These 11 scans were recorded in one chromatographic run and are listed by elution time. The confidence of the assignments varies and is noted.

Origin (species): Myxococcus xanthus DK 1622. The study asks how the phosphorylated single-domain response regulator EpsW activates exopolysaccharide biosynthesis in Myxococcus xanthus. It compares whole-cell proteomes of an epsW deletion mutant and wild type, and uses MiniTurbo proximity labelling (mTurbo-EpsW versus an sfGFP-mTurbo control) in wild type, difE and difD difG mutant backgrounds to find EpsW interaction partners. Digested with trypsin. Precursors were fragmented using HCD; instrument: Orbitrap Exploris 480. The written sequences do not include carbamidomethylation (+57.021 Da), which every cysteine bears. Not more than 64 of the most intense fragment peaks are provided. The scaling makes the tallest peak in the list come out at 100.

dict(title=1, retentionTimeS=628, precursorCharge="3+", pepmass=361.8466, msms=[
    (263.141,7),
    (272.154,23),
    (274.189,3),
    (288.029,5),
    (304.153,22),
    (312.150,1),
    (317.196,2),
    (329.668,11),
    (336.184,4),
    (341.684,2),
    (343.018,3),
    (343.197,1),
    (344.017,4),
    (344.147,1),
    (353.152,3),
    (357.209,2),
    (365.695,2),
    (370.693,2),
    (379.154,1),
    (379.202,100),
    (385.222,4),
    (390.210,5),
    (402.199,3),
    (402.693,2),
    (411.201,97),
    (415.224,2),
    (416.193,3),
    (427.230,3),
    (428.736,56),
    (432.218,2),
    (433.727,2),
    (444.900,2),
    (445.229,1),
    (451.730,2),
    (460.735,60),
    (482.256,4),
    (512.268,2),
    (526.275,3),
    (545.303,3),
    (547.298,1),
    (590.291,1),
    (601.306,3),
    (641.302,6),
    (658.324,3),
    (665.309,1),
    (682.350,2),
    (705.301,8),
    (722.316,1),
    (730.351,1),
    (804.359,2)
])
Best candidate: YVVDEM[Oxidation]RR
Est. probability: 0.98
Molecular formula: C45H74N14O15S | Theoretical neutral mass: 1082.5179 Da | Mass error: +0.1 ppm | Protein's organism: Myxococcus xanthus
Fragment assignments:
263.14 → b2
272.15 → y4-64^2
304.15 → y4^2
344.15 → int(VDE)
353.15 → y5-17^2
379.20 → y6-64^2
402.20 → y6-18^2
411.20 → y6^2
428.74 → y7-64^2
451.73 → y7-18^2
460.74 → y7^2
658.32 → y5-64
705.30 → y5-17

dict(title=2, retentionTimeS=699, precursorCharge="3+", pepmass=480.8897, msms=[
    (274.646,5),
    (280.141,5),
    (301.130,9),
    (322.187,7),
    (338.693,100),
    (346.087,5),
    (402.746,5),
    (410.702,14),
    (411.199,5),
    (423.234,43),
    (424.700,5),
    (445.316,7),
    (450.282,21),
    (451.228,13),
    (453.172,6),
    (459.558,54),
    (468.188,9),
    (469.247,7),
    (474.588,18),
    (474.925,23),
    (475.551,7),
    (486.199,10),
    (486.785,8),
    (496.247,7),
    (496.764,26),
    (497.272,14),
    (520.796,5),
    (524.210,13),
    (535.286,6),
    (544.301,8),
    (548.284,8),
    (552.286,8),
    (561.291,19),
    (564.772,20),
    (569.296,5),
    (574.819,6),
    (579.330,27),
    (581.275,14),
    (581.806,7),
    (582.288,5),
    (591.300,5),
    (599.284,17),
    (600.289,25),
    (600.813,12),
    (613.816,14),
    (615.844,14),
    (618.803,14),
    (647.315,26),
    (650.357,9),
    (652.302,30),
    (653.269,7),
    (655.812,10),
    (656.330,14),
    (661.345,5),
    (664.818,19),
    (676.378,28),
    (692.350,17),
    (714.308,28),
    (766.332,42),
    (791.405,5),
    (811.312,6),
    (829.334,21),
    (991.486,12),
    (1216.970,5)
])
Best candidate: M[Oxidation]GDEFGTTTGRPR
Est. probability: 0.90
Molecular formula: C58H93N19O22S | Theoretical neutral mass: 1439.6463 Da | Mass error: +0.7 ppm | Protein's organism: Myxococcus xanthus
Fragment assignments:
423.23 → y8^2
459.56 → prec-64^3
496.76 → y9^2
552.29 → y10-18^2
561.29 → y10^2
618.80 → y11^2
647.32 → y12^2
Likely interfering peptide: LEAHAEDPEFRK/3 at m/z 481.24, with y3 450.28, b4 451.23, y4 579.33, y5 676.38, y6 791.41, y8 991.49

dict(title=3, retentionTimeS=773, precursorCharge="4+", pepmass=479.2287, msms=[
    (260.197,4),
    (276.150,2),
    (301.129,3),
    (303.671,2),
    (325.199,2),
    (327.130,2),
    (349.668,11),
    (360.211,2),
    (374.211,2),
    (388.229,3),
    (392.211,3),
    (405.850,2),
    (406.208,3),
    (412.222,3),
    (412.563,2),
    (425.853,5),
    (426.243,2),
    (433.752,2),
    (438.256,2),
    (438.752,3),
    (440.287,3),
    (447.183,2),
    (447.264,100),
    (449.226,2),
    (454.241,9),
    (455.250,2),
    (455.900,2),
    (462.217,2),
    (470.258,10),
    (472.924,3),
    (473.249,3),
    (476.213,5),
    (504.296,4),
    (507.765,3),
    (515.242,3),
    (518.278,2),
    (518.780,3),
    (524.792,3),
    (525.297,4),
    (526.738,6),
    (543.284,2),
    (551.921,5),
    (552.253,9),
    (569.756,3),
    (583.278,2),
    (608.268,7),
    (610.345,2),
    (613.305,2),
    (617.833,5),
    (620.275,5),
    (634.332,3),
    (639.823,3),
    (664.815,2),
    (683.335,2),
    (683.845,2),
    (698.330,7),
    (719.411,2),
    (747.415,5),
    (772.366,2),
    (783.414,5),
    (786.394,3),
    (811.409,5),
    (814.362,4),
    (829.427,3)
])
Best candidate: LEQGGTLYTHCEHGVGR
Est. probability: 0.90
Molecular formula: C80H124N26O27S | Theoretical neutral mass: 1912.8850 Da | Mass error: +0.4 ppm | Protein's organism: Myxococcus xanthus
Fragment assignments:
388.23 → y4
405.85 → y10^3
476.21 → y8^2
515.24 → y14^3
525.30 → y5
526.74 → y9^2
608.27 → y10^2
664.82 → y11^2
772.37 → y14^2
814.36 → y7

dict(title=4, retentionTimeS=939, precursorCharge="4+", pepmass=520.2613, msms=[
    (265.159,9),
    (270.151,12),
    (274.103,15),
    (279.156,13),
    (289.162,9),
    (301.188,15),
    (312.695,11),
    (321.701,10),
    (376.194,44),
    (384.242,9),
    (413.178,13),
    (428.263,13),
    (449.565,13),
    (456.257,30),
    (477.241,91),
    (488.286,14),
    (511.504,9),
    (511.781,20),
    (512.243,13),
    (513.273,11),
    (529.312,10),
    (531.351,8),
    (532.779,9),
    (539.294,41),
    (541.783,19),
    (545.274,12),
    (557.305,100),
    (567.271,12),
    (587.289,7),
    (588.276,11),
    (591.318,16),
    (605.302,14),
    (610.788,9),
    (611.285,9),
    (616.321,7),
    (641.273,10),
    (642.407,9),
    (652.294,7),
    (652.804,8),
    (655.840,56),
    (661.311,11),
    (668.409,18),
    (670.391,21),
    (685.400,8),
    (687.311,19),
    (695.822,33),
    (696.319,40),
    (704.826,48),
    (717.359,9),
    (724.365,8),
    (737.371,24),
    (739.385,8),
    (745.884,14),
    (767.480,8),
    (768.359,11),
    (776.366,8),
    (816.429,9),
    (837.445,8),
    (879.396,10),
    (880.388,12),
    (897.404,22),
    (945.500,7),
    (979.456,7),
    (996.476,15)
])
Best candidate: ERGITISTSHVEYQTSNR
Est. probability: 0.99
Molecular formula: C86H140N28O32 | Theoretical neutral mass: 2077.0188 Da | Mass error: -1.3 ppm
Fragment assignments:
270.15 → b5-18^2
279.16 → b5^2
289.16 → y2
376.19 → y3
413.18 → int(STSH)
428.26 → a4
456.26 → b4
477.24 → y4
529.31 → a5
532.78 → b10-18^2
539.29 → b5-18
541.78 → b10^2
557.31 → b5
567.27 → y9^2
587.29 → y5-18
588.28 → y5-17
591.32 → b11^2
605.30 → y5
610.79 → y10^2
611.29 → y10^2 M+1
652.80 → y11-17^2
655.84 → b12^2
661.31 → y11^2
670.39 → b6
695.82 → y12-18^2
696.32 → y12-17^2
704.83 → y12^2
737.37 → b13^2
768.36 → y6
879.40 → y7-18
880.39 → y7-17
897.40 → y7
945.50 → b9
979.46 → y8-17
996.48 → y8
Likely interfering peptide: SGEVHTLLGK/2 at m/z 520.79, with b3 274.10, y5 531.35, y6 668.41, b7 724.37, y7 767.48, b8 837.45

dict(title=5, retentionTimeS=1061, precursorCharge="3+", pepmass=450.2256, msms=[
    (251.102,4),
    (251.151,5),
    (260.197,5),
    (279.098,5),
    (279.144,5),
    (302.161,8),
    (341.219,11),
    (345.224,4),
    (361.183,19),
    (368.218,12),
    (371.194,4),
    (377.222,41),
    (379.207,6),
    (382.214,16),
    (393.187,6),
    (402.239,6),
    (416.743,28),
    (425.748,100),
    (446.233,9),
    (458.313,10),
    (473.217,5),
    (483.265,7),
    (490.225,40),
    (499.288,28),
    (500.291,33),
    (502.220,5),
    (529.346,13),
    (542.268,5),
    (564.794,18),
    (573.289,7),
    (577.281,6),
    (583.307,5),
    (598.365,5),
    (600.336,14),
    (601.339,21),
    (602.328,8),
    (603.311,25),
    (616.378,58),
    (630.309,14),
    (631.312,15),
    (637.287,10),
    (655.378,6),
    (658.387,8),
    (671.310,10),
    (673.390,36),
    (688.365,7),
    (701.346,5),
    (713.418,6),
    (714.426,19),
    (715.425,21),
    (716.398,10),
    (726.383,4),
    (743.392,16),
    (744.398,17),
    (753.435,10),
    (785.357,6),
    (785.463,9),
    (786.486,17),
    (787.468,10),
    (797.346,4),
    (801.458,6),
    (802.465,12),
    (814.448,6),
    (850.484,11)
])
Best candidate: GYYDPHSAIAVR
Est. probability: 0.99
Molecular formula: C61H89N17O18 | Theoretical neutral mass: 1347.6571 Da | Mass error: -1.6 ppm | Protein's organism: Myxococcus xanthus
Fragment assignments:
345.22 → y3
368.22 → y7-18^2
377.22 → y7^2
393.19 → int(PHSA)
416.74 → y8-18^2
425.75 → y8^2
458.31 → y4
483.27 → y9^2
529.35 → y5
564.79 → y10^2
598.37 → y6-18
616.38 → y6
753.44 → y7
850.48 → y8

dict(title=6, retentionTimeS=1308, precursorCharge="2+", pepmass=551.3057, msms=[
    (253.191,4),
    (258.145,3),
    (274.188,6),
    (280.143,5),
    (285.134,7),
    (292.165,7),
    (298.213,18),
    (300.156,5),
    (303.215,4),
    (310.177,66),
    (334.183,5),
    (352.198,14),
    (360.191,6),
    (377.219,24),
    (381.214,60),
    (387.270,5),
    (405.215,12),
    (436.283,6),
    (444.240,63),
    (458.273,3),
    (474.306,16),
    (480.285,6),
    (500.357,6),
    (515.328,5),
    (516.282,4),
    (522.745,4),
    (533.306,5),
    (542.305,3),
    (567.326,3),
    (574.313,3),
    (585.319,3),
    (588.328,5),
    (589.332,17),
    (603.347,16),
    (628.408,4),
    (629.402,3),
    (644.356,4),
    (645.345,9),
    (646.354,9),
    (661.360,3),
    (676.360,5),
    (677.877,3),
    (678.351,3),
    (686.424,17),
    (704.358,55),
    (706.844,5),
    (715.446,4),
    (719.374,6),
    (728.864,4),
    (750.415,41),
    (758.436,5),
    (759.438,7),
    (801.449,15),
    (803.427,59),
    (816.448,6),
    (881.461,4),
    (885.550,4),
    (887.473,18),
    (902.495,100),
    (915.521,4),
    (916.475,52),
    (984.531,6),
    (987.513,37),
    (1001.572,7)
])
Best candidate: TLHFEVTVR
Est. probability: 0.99
Molecular formula: C50H80N14O14 | Theoretical neutral mass: 1100.5978 Da | Mass error: -0.9 ppm
Fragment assignments:
274.19 → y2
352.20 → b3
444.24 → y7^2
474.31 → y4
542.31 → prec-18^2
603.35 → y5
750.42 → y6
887.47 → y7
Likely interfering peptide: VVVVDDSIVR/2 at m/z 550.82, with b3 298.21, y3 387.27, y5 589.33, y6 704.36, y7 803.43, y8 902.50

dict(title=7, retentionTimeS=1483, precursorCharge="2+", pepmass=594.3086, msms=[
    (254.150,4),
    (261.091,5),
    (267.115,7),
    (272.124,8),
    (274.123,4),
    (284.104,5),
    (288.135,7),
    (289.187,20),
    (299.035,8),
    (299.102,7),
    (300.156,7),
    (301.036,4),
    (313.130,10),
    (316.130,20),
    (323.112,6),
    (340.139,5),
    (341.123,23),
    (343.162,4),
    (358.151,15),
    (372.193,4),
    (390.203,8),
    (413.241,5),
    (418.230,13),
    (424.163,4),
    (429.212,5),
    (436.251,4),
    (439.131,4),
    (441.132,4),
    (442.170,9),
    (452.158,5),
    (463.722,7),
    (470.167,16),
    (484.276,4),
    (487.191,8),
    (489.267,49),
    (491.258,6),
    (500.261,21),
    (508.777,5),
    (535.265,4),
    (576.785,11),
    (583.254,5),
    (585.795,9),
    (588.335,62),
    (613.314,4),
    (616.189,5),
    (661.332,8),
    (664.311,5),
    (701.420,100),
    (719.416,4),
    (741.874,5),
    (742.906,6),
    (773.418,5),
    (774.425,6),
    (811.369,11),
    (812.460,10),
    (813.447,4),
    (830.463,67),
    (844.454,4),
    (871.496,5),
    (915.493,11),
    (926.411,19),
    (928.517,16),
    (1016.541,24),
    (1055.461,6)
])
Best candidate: GNWELVAEAAK
Est. probability: 0.99
Molecular formula: C53H82N14O17 | Theoretical neutral mass: 1186.5982 Da | Mass error: +3.7 ppm | Protein's organism: Myxococcus xanthus
Fragment assignments:
272.12 → int(AEA)
288.14 → int(WE-28)
289.19 → y3
300.16 → int(VAE)
316.13 → int(WE)
340.14 → b3-18
341.12 → b3-17
343.16 → int(AEAA)
358.15 → b3
413.24 → int(ELVA)
418.23 → y4
429.21 → int(WEL)
470.17 → b4-17
487.19 → b4
489.27 → y5
500.26 → y9-17^2
508.78 → y9^2
583.25 → b5-17
585.80 → prec-17^2
588.34 → y6
701.42 → y7
830.46 → y8
1016.54 → y9

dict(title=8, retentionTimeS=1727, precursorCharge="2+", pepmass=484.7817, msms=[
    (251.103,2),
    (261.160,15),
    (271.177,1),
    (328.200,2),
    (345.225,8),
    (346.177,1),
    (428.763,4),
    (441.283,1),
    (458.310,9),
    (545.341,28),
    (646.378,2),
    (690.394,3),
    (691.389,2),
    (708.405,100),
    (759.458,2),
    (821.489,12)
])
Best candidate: FLYSLGIR
Est. probability: 0.99
Molecular formula: C47H73N11O11 | Theoretical neutral mass: 967.5491 Da | Mass error: -0.3 ppm | Protein's organism: Myxococcus xanthus
Fragment assignments:
251.10 → int(YS)
261.16 → b2
271.18 → y2-17
328.20 → y3-17
345.23 → y3
441.28 → y4-17
458.31 → y4
545.34 → y5
690.39 → y6-18
708.41 → y6
821.49 → y7

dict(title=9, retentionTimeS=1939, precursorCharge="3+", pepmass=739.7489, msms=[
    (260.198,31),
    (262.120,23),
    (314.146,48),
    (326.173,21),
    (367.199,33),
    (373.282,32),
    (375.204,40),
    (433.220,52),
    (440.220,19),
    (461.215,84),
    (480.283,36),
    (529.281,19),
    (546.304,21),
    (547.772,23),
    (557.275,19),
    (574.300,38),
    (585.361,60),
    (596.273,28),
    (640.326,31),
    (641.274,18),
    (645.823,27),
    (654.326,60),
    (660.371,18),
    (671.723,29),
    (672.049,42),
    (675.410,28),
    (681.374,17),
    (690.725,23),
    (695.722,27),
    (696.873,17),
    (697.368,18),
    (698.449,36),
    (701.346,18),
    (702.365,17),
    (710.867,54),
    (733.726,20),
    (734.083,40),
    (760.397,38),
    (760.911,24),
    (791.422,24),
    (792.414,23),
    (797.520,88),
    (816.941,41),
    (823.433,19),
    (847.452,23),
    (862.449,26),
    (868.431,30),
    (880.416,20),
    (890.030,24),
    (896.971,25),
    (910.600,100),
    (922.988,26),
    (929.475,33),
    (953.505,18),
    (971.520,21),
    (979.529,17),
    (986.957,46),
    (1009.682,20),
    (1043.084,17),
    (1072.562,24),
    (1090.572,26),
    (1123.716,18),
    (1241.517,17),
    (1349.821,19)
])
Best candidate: FGPHSDVKPENVIVLPDLLK
Est. probability: 0.99
Molecular formula: C103H165N25O29 | Theoretical neutral mass: 2216.2205 Da | Mass error: +2.0 ppm | Protein's organism: Myxococcus xanthus
Fragment assignments:
260.20 → y2
326.17 → int(LPD)
373.28 → y3
547.77 → b10^2
585.36 → y5
596.27 → b11-17^2
641.27 → b6
645.82 → b12-17^2
654.33 → b12^2
671.72 → y18^3
675.41 → y12^2
690.73 → y19^3
698.45 → y6
702.37 → b13-17^2
710.87 → b13^2
734.08 → prec-17^3
760.40 → b14^2
797.52 → y7
816.94 → b15^2
868.43 → b8
890.03 → y16^2
910.60 → y8
922.99 → b17^2
979.53 → b18^2
1009.68 → y9
1123.72 → y10
1349.82 → y12

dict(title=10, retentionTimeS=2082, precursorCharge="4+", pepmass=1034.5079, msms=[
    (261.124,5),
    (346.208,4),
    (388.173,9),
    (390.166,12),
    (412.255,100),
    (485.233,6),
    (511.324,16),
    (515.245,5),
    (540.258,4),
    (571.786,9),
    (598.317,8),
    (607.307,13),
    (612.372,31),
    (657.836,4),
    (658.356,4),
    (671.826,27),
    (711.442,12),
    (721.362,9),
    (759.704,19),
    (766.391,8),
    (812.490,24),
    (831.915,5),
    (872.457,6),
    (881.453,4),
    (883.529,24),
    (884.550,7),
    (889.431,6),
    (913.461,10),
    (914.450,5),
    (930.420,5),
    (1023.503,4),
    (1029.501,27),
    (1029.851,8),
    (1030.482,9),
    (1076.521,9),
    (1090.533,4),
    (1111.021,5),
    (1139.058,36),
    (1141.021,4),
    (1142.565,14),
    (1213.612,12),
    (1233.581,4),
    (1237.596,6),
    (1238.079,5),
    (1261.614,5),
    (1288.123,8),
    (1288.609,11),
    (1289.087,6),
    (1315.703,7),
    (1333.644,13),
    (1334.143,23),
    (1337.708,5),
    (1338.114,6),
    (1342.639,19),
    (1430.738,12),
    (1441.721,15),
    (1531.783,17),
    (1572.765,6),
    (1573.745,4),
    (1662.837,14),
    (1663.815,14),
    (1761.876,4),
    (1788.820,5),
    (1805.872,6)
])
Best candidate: ALNGEIPNFIGITEPYEPPNSPEVTIHSNVESVEDGAAK
Est. probability: 0.60
Fragment assignments:
346.21 → y4
390.17 → int(EPY)
485.23 → b5
598.32 → b6
671.83 → y13^2
759.70 → y22^3
889.43 → y25^3
1090.53 → y21^2
1139.06 → y22^2
1333.64 → y25^2
1334.14 → y25^2 M+1
1342.64 → y13
1663.82 → y31^2

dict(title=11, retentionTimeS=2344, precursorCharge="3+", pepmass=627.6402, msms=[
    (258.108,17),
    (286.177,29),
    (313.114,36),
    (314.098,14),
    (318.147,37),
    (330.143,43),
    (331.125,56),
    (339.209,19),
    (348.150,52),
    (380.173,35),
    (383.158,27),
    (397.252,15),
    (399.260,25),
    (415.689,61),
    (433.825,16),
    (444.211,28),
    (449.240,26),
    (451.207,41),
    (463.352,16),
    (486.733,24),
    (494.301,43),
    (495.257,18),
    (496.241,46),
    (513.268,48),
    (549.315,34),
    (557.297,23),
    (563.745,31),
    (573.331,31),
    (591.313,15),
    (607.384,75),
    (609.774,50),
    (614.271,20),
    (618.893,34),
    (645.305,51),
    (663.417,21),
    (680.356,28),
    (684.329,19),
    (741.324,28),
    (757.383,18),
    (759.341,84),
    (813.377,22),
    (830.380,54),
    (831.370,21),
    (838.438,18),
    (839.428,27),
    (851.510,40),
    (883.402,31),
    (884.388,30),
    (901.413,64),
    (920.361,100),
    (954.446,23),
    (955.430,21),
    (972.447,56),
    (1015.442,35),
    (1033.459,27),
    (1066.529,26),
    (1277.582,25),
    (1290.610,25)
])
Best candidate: QVDGLMDAAAYTALLQNS
Est. probability: 0.90
Molecular formula: C80H129N21O29S | Theoretical neutral mass: 1879.8986 Da | Mass error: +0.1 ppm | Protein's organism: Myxococcus xanthus
Fragment assignments:
258.11 → int(DAA)
286.18 → int(TAL)
330.14 → y3-18
331.13 → y3-17
348.15 → y3
383.16 → b4-17
399.26 → int(TALL)
444.21 → y4-17
449.24 → int(YTAL)
495.26 → b5-18
496.24 → b5-17
513.27 → b5
557.30 → y5-17
741.32 → b7-18
759.34 → b7
830.38 → b8
883.40 → b9-18
884.39 → b9-17
901.41 → b9
954.45 → b10-18
955.43 → b10-17
972.45 → b10